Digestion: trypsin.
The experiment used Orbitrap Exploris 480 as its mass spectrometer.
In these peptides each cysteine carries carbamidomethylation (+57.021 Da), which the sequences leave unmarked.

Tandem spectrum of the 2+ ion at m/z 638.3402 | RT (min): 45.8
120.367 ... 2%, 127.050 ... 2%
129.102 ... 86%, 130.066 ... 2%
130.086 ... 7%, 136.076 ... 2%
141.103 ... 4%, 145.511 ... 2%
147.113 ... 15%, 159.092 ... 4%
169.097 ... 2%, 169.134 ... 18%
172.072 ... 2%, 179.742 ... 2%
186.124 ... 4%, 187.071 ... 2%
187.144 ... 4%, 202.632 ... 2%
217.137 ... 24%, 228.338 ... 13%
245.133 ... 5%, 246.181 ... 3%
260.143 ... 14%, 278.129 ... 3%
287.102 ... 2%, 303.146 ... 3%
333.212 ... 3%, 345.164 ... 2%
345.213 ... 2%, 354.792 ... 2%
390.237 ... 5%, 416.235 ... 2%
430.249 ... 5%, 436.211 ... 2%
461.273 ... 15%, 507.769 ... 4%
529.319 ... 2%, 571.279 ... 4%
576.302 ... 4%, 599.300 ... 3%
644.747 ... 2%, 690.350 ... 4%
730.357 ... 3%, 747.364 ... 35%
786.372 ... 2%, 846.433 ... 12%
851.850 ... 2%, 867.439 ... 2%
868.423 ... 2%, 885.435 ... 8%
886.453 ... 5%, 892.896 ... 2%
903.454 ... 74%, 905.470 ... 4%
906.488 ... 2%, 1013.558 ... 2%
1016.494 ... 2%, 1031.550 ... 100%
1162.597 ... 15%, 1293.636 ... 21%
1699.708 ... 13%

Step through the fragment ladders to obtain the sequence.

The precursor has m/z 638.3402 and charge 2+, which gives a neutral mass of 1274.666 Da.

y series | from C-terminus | start H2O + H+ (19.018):
y1 147.113: +128.095 = K
y2 246.181: +99.068 = V
y3 333.212: +87.031 = S
y4 390.237: +57.025 = G
y5 461.273: +71.036 = A
y6 576.302: +115.029 = D
y7 690.350: +114.048 = N
y8 747.364: +57.014 = G
y9 846.433: +99.069 = V
y10 903.454: +57.021 = G
y11 1031.550: +128.096 = K
y12 1162.597: +131.047 = M
The last y ion falls 113.08 short of MH+, which corresponds to L/I

Reading from the N-terminal end, the b series starts at a proton (1.007):
b2 245.133: +244.126 = possibly F + P, or L/I + M
b4 430.249: +185.116 = possibly G + K
b5 529.319: +99.070 = V
b 886.453: +357.134 = a gap (residues unknown)

The match is the peptide IMKGVGNDAGSVK. Its calculated mass is 1274.665 Da. These steps cannot tell L from I.

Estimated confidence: almost certain
Fragment matches: 129.102 [y1-H2O], 130.086 [y1-NH3], 147.113 [y1], 172.072 [GN internal], 186.124 [KG internal], 187.071 [DA internal], 217.137 [a2], 245.133 [b2], 246.181 [y2], 260.143 [MK internal], 333.212 [y3], 390.237 [y4], 416.235 [MKGV internal], 430.249 [b4], 461.273 [y5], 507.769 [y11-NH3²⁺], 529.319 [b5], 576.302 [y6], 690.350 [y7], 747.364 [y8], 846.433 [y9], 885.435 [y10-H2O], 886.453 [b9], 903.454 [y10], 1031.550 [y11], 1162.597 [y12]